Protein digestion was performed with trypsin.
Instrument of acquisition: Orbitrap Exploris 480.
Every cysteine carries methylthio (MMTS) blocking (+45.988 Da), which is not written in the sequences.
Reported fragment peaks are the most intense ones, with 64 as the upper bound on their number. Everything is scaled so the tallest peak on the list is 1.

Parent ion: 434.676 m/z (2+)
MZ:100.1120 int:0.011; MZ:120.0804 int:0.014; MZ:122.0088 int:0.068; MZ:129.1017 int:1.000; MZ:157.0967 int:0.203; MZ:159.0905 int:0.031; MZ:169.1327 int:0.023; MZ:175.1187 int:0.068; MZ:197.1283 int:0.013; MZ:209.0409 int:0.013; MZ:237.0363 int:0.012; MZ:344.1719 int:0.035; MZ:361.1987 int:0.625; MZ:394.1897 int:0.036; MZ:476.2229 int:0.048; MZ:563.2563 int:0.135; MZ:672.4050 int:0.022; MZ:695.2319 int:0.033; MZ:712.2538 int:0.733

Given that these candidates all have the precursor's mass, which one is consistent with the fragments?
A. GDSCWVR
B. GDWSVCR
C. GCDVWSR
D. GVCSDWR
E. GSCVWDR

Answer: D

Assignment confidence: 0.99
Fragment annotation: [(175.12, "y1"), (361.20, "y2"), (476.22, "y3"), (563.26, "y4"), (712.25, "y5"), (157.10, "b2"), (344.17, "y2-NH3"), (695.23, "y5-NH3"), (129.10, "a2"), (209.04, "internal-CS-CO"), (237.04, "internal-CS"), (159.09, "imm(W)")]